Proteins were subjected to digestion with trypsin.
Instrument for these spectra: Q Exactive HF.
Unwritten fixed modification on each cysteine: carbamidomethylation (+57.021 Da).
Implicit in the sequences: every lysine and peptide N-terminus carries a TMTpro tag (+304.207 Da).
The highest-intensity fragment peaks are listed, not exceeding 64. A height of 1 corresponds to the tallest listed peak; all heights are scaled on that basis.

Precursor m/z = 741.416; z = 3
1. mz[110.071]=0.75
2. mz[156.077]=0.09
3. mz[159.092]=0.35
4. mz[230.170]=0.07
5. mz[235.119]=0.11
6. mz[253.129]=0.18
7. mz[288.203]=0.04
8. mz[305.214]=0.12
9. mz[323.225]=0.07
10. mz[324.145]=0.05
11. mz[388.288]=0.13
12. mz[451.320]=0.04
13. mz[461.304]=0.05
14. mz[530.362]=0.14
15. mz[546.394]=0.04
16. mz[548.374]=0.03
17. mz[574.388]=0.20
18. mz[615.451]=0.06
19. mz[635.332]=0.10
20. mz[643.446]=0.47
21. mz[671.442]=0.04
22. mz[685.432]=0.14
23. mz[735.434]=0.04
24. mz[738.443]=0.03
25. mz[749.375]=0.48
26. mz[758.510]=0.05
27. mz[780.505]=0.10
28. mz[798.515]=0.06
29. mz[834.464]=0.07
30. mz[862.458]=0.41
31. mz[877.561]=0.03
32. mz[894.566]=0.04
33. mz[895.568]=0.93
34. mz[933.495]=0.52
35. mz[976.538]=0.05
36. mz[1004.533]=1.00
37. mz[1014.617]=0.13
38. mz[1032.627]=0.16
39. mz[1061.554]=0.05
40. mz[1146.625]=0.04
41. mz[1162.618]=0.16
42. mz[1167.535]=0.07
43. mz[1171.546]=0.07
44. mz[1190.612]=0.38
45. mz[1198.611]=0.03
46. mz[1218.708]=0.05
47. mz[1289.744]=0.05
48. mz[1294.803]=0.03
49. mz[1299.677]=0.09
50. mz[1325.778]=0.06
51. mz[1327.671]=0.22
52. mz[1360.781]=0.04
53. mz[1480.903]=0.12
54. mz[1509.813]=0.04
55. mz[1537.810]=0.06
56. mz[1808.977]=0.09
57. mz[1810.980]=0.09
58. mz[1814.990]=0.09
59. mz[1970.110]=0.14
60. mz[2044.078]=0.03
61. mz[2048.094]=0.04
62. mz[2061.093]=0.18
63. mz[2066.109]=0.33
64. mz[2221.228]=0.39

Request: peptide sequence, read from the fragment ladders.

The precursor ion at m/z 741.416 carries charge 3+, so its neutral mass is 2221.226 Da.

For the y series, read from the C-terminus and start from water plus a proton (19.018):
y1 156.077: +137.059 = H
y2 253.129: +97.052 = P
y3 685.432: +432.303 = K(+304.21)
y4 798.515: +113.083 = L/I
y5 895.568: +97.053 = P
y6 1032.627: +137.059 = H
y7 1218.708: +186.081 = W
y8 1289.744: +71.036 = A
y9 1360.781: +71.037 = A
What remains between the final y ion and the whole peptide (MH+)? 861.45 = a gap of unknown composition

Starting from a proton (1.007), the b series reads from the N-terminus:
b? 635.332: +634.325 = a gap of unknown composition
b? 749.375: +114.043 = N
b? 862.458: +113.083 = L/I
b? 933.495: +71.037 = A
b? 1004.533: +71.038 = A
b? 1190.612: +186.079 = W
b? 1327.671: +137.059 = H
b? 1537.810: +210.139 = a gap that could be L/I + P
b? 1970.110: +432.300 = K(+304.21)
The gap from the last b ion to the whole peptide (MH+, less water) is 234.11, which corresponds to a gap that could be A + Y, or F + S, or H + P

So far the sequence reads {634.325}NLAAWHPLKPH, with masses in place of the unread parts. Mass does not tell L from I, so L stands for either.

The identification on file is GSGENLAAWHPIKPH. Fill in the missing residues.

634.325 = [+304.2071]-GSGE (calculated 634.325)
Total: 2221.225 Da calculated, 2221.226 Da from the precursor.

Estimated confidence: secure
Assignments: 110.071 is immonium H, 156.077 is y1, 159.092 is immonium W, 235.119 is y2-H2O, 253.129 is y2, 305.214 is tag ion, 324.145 is int(WH), 530.362 is int(KP), 546.394 is int(IK), 635.332 is b4, 643.446 is int(PIK), 685.432 is y3, 749.375 is b5, 780.505 is y4-H2O, 798.515 is y4, 834.464 is a6, 862.458 is b6, 895.568 is y5, 933.495 is b7, 976.538 is a8, 1004.533 is b8, 1032.627 is y6, 1162.618 is a9, 1190.612 is b9, 1218.708 is y7, 1289.744 is y8, 1299.677 is a10, 1327.671 is b10, 1360.781 is y9, 1509.813 is a12, 1537.810 is b12, 1970.110 is b13